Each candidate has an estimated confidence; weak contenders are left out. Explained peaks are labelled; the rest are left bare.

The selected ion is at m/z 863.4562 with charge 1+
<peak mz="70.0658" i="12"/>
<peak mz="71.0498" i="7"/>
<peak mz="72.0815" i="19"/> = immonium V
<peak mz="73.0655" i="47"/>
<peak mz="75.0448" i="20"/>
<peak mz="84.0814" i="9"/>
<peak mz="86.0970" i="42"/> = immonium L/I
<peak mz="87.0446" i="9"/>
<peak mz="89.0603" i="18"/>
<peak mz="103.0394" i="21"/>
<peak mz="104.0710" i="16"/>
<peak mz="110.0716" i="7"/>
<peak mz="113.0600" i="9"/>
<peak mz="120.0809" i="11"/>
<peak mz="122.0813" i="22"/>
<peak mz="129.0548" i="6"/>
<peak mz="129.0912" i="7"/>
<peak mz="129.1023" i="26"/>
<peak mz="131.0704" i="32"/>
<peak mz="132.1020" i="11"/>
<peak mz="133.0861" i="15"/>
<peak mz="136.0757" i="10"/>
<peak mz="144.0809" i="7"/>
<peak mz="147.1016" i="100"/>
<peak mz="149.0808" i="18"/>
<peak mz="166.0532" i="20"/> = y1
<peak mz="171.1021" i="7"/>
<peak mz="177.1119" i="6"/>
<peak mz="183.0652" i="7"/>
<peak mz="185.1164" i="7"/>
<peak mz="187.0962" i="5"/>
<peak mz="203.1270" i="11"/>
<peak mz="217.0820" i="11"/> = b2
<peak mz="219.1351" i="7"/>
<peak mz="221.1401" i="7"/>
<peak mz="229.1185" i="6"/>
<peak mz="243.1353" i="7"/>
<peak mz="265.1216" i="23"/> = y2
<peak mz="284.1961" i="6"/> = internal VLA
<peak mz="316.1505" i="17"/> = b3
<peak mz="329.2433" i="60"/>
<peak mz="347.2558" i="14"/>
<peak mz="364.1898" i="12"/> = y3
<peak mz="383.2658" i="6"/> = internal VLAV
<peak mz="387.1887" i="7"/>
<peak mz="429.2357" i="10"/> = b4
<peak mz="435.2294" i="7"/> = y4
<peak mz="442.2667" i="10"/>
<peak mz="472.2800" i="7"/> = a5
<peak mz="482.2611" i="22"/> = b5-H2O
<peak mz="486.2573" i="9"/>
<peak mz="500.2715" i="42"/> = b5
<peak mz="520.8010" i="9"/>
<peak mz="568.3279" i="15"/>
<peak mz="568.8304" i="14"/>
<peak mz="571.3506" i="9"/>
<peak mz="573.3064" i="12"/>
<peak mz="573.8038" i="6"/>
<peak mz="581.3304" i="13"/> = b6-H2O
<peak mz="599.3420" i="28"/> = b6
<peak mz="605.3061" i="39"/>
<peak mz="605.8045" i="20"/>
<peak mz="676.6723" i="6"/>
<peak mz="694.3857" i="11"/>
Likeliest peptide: SEVLAVVM(+15.99) (confident)
Elemental formula: C37H66N8O13S; Mass error: +2.2 ppm; Explained intensity: 27%; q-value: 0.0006; Source protein: Symplekin (SYMPK, Q92797); Taxon: Homo sapiens; Observed mass: 862.449 Da

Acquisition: The sample under study is from Homo sapiens. Data were acquired on peptides that had not been treated with a protease. The instrument was Q Exactive, and the fragmentation method was HCD.